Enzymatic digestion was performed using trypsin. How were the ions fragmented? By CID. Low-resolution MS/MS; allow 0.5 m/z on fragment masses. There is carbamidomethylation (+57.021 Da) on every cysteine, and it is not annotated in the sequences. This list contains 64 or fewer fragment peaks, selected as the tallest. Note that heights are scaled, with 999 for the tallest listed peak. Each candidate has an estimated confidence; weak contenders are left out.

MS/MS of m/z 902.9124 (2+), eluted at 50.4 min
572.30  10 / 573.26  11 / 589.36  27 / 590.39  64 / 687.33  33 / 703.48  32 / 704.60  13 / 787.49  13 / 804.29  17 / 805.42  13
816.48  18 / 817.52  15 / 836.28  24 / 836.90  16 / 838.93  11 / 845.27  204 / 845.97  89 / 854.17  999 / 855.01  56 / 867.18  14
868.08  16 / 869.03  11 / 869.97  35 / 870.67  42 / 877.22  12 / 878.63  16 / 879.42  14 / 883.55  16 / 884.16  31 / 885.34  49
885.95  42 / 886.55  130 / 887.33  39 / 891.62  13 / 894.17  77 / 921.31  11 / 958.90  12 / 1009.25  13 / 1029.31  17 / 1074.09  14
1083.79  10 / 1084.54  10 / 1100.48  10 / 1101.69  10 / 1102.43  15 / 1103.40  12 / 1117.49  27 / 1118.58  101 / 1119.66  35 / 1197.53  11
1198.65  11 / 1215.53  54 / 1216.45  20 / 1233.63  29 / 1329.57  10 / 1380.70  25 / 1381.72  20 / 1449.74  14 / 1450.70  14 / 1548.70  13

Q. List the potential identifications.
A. KES[+79.9663]FDSQSLINNQSK, 0.99

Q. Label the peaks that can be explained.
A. [(589.36, "b5-H3PO4"), (590.39, "y5"), (687.33, "b5"), (703.48, "y6"), (704.60, "y6 iso1"), (854.17, "precursor-H3PO4++"), (885.34, "b7-NH3"), (886.55, "y8-NH3"), (894.17, "precursor-H2O++"), (1117.49, "b10-H3PO4"), (1118.58, "y10"), (1119.66, "y10 iso1"), (1215.53, "b10"), (1216.45, "b10 iso1"), (1233.63, "y11"), (1380.70, "y12"), (1381.72, "y12 iso1"), (1449.74, "y13-H3PO4"), (1450.70, "y13-H3PO4 iso1")]

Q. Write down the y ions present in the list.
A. y5, y6, y10, y11 and y12.

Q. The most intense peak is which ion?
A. m/z 854.17 is assigned as precursor-H3PO4++, that is, the whole peptide after loss of phosphoric acid.

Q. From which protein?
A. Sorbin and SH3 domain containing 2 (Sorbs2, D3Z0N2), residues 39 to 53.